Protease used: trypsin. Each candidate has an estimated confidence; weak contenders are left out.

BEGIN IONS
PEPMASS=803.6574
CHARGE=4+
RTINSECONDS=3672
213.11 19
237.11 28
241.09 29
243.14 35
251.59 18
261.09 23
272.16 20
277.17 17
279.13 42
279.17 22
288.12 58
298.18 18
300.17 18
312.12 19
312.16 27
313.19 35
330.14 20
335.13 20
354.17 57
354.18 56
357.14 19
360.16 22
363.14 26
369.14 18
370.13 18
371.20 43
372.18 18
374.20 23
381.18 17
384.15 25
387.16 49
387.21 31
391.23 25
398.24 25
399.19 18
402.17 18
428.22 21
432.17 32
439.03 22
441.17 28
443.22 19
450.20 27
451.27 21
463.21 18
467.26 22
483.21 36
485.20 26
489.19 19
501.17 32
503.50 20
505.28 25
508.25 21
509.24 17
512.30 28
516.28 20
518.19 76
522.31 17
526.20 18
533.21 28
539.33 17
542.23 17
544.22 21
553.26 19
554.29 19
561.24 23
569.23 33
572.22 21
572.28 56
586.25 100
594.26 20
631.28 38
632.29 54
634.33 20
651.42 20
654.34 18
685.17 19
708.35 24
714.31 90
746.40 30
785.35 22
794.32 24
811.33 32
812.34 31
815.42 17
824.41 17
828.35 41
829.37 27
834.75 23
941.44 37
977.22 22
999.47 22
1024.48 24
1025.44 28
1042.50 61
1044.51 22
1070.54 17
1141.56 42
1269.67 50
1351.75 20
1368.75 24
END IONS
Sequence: MQEEIAQLEVTGESGAGLVKVTINGAHNC[+57.0215]R
ID confidence: good, 90%
Molecular formula: C133H223N41O47S2 | Calculated monoisotopic mass: 3210.5761 Da | Bonds covered: 7 of 29 | Neutral mass: 3210.600 Da | Order taken from the database: M1-E4, A6-K20, I23-N24, G25-A26, H27-R30
Fragment matches: TGE internal = 288.12, IAQ internal = 313.19, EEI-H2O internal = 354.17, QLE internal = 371.20, EEI internal = 372.18, QEE internal = 387.16, y3-NH3 = 432.17, EEIA internal = 443.22, b4-NH3 = 501.17, b4 = 518.19, y4-NH3 = 569.23, y4 = 586.25, b5 = 631.28, y6 = 714.31, y7-NH3 = 811.33, y8 = 941.44, y9-H2O = 1024.48, y9 = 1042.50, y10 = 1141.56